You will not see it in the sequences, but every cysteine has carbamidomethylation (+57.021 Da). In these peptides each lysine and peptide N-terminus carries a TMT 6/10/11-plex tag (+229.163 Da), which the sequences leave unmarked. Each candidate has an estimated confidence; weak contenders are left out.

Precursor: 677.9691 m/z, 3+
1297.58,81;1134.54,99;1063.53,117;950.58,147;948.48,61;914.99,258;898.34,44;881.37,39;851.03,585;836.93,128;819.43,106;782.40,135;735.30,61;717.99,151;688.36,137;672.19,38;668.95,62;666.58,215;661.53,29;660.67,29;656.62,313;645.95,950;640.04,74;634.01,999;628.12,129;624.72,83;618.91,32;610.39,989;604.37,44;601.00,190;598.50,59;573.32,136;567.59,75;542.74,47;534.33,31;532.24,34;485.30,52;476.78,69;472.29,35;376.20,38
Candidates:
1) LESEMEDAYHEHQAN (0.99)
Elemental formula: C82[13C]4H127N22[15N]O32S; Bond coverage: 12 of 14; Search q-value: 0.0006; From protein: Splicing factor, proline- and glutamine-rich (SFPQ, P23246); Residues: 519-533; Species: Homo sapiens; Neutral mass: 2030.885 Da; Termini: one end was not made by the enzyme; Order not shown by the fragments: L1-E2, S3-E4
Interpreted peaks: 472.29 = b2, 485.30 = y8++, 532.24 = b7++, 542.74 = y9++, 610.39 = b13+++, 634.01 = b14+++, 688.36 = b4, 717.99 = b10++, 735.30 = y6, 782.40 = b11++, 819.43 = b5, 851.03 = b12++, 881.37 = y7-NH3, 898.34 = y7, 914.99 = b13++, 948.48 = b6, 950.58 = b14++, 1063.53 = b7, 1134.54 = b8, 1297.58 = b9

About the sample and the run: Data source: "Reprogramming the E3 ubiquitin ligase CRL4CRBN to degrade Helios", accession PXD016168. This one is from Homo sapiens. The sample: run type: fraction series; strain: Jurkat; material: cells; health: T-cell acute lymphoblastic leukemia cell line; time: 4 hours; tmt channels: vehicle (DMSO) x3, ALV1 1 µM, ALV2 1 µM; fraction: 7. Proteins were cut into peptides with trypsin. Run on Orbitrap Fusion Lumos, fragmented with CID. Fragments were measured at unit resolution, so match them within 0.5 m/z.